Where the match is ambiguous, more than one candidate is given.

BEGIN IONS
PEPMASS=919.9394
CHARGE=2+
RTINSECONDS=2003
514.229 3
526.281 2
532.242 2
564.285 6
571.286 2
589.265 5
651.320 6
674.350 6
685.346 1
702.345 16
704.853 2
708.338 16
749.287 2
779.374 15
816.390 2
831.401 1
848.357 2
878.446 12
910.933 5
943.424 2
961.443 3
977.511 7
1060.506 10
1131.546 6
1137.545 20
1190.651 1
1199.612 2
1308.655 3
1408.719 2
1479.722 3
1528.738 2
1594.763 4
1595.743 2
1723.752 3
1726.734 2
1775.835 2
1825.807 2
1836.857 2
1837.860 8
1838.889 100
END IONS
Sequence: MLDATGIC(+57.02)VVAGSGFGQR (prob. 99%)
Elemental formula: C77H127N23O25S2; Explained intensity: 85%; Measured neutral mass: 1837.864 Da; Order not fixed by the main ion series: M1-L2, D3-A4, G14-R18
Ions assigned:
514.229,b5-H2O
532.242,b5
564.285,y5
589.265,b6
651.320,y6
674.350,a7
702.345,b7
704.853,y14 2+
708.338,y7
779.374,y8
878.446,y9
910.933,precursor-H2O 2+
943.424,b9-H2O
961.443,b9
977.511,y10
1060.506,b10
1131.546,b11
1137.545,y11
1408.719,y14
1594.763,y16
1838.889,precursor

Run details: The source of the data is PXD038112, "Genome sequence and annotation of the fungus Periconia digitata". Sample from Periconia digitata. Sample conditions: strain: Y3 (CNCM I-4278); material: mycelium. enzyme=trypsin. The instrument in this experiment was timsTOF Pro.